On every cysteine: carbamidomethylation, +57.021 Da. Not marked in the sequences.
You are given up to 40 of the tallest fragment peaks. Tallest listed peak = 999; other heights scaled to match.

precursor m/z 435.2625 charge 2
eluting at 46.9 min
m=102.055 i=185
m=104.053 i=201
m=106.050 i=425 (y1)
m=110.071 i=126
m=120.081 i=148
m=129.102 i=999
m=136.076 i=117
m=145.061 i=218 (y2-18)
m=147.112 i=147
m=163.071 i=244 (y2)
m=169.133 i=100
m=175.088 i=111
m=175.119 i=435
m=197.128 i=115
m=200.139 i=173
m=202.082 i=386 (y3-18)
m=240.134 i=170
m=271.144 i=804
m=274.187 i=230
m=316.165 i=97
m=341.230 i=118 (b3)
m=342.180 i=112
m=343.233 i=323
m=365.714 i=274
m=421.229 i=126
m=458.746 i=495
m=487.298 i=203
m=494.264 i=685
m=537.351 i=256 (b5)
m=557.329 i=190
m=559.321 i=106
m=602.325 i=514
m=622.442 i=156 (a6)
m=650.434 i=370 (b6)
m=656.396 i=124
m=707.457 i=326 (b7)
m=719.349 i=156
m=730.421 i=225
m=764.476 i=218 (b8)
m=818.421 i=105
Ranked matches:
1. LARPVLGGS (0.99)
Modifications: none
Molecular formula: C38H68N12O11
Calculated mass: 868.5131 Da
Mass error: -3.0 ppm
Explained intensity: 26%
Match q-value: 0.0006
Observed mass: 868.510 Da
Specificity: one end was not made by the enzyme
Stretches of unproven order: L1-R3, P4-V5

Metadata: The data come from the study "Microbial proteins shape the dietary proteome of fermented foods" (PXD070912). For digestion, trypsin was used. The instrument was Orbitrap Exploris 480, and the fragmentation method was HCD.